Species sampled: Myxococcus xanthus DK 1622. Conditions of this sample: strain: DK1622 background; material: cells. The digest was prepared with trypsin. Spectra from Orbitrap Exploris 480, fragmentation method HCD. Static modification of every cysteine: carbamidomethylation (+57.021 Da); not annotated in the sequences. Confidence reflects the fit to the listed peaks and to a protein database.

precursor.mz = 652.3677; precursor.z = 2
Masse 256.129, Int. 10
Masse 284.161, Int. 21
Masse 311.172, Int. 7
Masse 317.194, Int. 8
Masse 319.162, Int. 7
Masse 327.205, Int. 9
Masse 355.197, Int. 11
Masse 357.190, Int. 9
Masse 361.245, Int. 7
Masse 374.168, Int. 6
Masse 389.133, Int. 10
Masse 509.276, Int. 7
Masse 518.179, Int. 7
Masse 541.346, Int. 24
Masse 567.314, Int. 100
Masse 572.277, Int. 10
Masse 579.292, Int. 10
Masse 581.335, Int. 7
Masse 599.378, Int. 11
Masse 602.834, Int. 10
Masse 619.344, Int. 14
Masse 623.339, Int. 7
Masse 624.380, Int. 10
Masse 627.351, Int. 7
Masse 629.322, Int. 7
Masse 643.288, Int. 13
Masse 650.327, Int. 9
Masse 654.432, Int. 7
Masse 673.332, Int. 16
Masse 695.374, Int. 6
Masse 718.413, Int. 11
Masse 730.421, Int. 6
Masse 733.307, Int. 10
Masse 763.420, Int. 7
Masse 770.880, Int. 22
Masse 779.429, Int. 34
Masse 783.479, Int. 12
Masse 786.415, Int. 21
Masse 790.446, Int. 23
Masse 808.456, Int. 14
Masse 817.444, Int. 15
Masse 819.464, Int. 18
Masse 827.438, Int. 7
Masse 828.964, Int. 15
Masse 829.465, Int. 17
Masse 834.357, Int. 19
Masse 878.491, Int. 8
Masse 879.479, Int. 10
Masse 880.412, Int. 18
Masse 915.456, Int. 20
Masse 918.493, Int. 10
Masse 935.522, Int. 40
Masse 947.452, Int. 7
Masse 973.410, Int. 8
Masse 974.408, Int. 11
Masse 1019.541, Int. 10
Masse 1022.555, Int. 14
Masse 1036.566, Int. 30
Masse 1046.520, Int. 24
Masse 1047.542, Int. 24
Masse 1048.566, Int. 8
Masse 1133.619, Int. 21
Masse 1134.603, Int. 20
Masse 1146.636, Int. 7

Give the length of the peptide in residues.
The peptide has 13 residues.

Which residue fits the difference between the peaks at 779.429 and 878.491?
The interval measures 99.062 and matches valine (V), residue mass 99.068.

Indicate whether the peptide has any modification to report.
Modifications to report: none.

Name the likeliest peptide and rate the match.
1. VAPTGVGVFDTLK (prob. 0.99)

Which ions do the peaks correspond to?
567.314: y11 2+, 935.522: y9, 779.429: y7, 1036.566: y10, 1133.619: y11, 355.197: int(PTGV), 1019.541: y10-NH3, 918.493: y9-NH3, 602.834: y12 2+, 256.129: int(PTG), 878.491: y8, 361.245: y3, 623.339: y5

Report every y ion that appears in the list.
y3, y5, y7, y8, y9, y10, y11 and y12.

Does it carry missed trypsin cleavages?
Missed sites: 0.